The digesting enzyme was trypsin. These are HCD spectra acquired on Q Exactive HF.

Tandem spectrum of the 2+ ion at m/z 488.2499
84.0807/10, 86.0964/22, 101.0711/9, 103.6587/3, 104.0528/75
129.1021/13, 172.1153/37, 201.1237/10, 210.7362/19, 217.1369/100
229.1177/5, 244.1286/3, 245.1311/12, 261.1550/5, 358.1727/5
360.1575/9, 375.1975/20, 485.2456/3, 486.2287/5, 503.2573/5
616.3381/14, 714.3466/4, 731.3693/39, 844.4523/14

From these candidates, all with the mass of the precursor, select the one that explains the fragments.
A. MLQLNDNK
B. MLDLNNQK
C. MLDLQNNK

The answer is MLDLQNNK, option C.

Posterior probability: 99%
What each peak is: 217.1369 (a2) | 104.0528 (imm M) | 731.3693 (y6) | 86.0964 (imm L/I) | 375.1975 (y3) | 844.4523 (y7) | 616.3381 (y5) | 129.1021 (y1-H2O) | 245.1311 (b2) | 201.1237 (int LD-CO) | 84.0807 (imm K-NH3) | 101.0711 (imm Q) | 360.1575 (b3) | 229.1177 (int LD) | 261.1550 (y2) | 486.2287 (y4-NH3) | 358.1727 (y3-NH3) | 503.2573 (y4) | 714.3466 (y6-NH3) | 244.1286 (y2-NH3) | 485.2456 (y4-H2O)